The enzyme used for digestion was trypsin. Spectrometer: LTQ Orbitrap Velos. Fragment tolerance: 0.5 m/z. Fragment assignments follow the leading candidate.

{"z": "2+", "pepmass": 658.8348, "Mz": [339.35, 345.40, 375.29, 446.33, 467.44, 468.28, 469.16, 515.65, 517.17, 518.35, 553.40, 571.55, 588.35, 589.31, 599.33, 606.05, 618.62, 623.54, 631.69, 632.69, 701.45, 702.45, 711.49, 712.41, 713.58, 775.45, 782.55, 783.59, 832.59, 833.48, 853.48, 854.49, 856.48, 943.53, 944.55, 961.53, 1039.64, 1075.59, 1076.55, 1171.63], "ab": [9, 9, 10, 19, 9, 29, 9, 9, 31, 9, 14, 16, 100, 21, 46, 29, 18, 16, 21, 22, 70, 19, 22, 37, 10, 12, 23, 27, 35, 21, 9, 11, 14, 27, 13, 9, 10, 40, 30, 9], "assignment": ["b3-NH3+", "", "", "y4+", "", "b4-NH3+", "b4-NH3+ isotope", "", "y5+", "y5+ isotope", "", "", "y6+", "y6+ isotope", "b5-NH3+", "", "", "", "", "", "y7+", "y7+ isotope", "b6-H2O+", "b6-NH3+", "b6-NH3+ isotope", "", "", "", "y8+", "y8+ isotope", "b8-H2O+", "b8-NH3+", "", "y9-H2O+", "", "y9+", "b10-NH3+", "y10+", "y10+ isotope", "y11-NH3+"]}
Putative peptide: QLNEMIAANANK
Reliability: 99%
Modified residues: none | Formula: C54H93N17O19S | Calculated mass: 1315.6554 Da | Intensity explained: 71% | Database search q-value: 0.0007 | Neutral mass: 1315.655 Da